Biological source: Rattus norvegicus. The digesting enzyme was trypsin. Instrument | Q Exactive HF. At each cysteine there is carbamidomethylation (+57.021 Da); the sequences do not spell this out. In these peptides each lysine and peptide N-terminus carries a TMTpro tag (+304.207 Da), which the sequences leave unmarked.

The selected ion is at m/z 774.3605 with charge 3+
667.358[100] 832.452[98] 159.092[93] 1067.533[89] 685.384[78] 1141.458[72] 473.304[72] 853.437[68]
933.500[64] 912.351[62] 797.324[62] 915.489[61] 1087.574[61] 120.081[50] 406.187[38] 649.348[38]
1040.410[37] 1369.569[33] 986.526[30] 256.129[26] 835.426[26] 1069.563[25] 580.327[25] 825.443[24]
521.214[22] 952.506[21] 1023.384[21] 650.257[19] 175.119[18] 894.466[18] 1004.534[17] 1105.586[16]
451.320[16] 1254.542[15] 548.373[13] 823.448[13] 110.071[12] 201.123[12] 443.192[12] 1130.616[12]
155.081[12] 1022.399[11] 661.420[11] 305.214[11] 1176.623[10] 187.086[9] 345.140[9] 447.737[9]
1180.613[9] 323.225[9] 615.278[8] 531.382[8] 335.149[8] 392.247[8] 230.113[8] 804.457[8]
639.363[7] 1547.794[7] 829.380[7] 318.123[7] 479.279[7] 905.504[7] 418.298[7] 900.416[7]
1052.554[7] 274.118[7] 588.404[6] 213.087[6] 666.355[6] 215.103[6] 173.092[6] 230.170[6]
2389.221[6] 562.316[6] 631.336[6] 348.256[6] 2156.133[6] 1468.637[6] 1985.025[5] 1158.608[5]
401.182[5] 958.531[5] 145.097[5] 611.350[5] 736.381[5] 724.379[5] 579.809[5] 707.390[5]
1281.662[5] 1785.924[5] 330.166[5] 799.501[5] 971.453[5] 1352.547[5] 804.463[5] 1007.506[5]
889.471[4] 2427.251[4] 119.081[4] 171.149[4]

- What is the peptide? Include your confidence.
  SSTSWVDITQDFEDACR (prob. 99%)

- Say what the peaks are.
  175.12 -> y_1 +R, 335.15 -> y_2 +C, 406.19 -> y_3 +A, 521.21 -> y_4 +D, 650.26 -> y_5 +E, 797.32 -> y_6 +F, 912.35 -> y_7 +D, 1040.41 -> y_8 +Q, 1141.46 -> y_9 +T, 1254.54 -> y_10 +I, 1369.57 -> y_11 +D, 1468.64 -> y_12 +V, 392.25 -> b_1 +S, 479.28 -> b_2 +S, 580.33 -> b_3 +T, 667.36 -> b_4 +S, 853.44 -> b_5 +W, 952.51 -> b_6 +V, 1067.53 -> b_7 +D, 1180.61 -> b_8 +I, 1281.66 -> b_9 +T, 318.12 -> y_2-NH3, 1022.40 -> y_8-H2O, 1023.38 -> y_8-NH3, 1352.55 -> y_11-NH3, 562.32 -> b_3-H2O, 649.35 -> b_4-H2O, 835.43 -> b_5-H2O, 639.36 -> a_4, 825.44 -> a_5, 215.10 -> internal-VD, 230.11 -> internal-TQ, 274.12 -> internal-SW, 330.17 -> internal-DIT, 345.14 -> internal-TQD, 401.18 -> internal-WVD, 120.08 -> imm F, 159.09 -> imm W, 305.21 -> cleaved tag

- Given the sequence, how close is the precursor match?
  Since the calculated m/z is 774.3607, the error works out to -0.2 ppm.

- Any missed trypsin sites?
  Missed sites: 0.

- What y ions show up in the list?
  y1, y2, y3, y4, y5, y6, y7, y8, y9, y10, y11 and y12.